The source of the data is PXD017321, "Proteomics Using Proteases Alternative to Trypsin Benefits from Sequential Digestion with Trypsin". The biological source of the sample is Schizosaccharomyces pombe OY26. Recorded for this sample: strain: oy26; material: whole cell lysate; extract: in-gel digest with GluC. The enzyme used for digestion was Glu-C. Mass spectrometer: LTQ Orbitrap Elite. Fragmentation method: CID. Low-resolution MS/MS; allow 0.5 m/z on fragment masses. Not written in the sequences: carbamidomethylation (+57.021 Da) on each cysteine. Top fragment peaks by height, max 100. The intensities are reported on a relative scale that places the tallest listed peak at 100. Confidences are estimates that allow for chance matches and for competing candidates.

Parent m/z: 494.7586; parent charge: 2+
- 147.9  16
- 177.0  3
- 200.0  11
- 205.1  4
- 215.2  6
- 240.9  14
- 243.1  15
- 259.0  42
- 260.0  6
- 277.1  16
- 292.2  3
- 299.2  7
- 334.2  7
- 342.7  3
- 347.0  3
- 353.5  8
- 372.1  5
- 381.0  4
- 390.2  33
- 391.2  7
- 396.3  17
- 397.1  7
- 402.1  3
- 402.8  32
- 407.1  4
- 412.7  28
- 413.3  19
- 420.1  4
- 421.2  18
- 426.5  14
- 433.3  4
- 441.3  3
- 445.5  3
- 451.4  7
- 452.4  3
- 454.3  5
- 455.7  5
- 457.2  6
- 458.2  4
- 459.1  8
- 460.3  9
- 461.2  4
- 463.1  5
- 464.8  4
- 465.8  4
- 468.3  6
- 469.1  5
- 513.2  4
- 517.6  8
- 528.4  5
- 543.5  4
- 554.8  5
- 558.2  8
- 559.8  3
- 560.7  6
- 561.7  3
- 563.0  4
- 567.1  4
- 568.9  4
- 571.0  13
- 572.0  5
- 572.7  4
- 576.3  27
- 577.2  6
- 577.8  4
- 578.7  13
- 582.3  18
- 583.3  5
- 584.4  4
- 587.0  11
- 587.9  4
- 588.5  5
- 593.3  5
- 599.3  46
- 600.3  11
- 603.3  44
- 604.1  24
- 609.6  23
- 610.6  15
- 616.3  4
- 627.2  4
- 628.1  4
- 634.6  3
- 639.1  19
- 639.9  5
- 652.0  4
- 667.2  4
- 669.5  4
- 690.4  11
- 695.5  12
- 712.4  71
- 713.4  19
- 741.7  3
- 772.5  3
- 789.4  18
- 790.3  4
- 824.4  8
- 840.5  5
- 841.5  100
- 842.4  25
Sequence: AKVNWLEE
Match probability: 0.99
Other possibilities: none
Modifications: none | Molecular formula: C45H69N11O14 | Theoretical neutral mass: 987.5025 Da | Share of listed intensity explained: 47% | Protein's organism: Schizosaccharomyces pombe
What each peak is: 147.9 [y1], 200.0 [b2], 277.1 [y2], 299.2 [b3], 372.1 [y3-H2O], 390.2 [y3], 391.2 [y3 M+1], 396.3 [b4-NH3], 413.3 [b4], 421.2 [b7^2], 576.3 [y4], 577.2 [y4 M+1], 582.3 [b5-NH3], 583.3 [b5-NH3 M+1], 599.3 [b5], 600.3 [b5 M+1], 690.4 [y5], 695.5 [b6-NH3], 712.4 [b6], 713.4 [b6 M+1], 789.4 [y6], 790.3 [y6 M+1], 824.4 [b7-NH3], 841.5 [b7], 842.4 [b7 M+1]